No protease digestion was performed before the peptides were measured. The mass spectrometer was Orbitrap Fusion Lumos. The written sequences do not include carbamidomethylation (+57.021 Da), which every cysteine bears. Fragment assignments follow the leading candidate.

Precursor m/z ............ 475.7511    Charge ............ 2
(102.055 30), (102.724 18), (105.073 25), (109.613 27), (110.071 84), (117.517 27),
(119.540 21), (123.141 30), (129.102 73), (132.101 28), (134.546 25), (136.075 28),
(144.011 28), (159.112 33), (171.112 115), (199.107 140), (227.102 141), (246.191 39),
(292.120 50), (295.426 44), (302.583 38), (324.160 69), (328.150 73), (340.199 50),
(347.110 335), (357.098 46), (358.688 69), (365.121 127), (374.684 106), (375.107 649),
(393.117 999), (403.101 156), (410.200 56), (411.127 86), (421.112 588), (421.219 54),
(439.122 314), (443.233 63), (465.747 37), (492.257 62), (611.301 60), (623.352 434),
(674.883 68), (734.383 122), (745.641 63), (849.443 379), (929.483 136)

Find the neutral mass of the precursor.
Applying (m/z − 1.00728) × 2 yields 949.488 Da.

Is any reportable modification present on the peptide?
None.

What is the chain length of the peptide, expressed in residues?
The peptide is 9 residues long.

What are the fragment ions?
y1: 132.101
y3: 340.199
y6: 623.352
y8: 849.443
b2: 199.107
b3: 328.150
b6: 611.301
b7^2+: 374.684
b8^2+: 410.200
y7-18: 734.383
a2: 171.112
internal PSVH: 421.219
internal PSVHA: 492.257
immonium E: 102.055
immonium H: 110.071

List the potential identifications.
TPEPSVHAL, probability 99%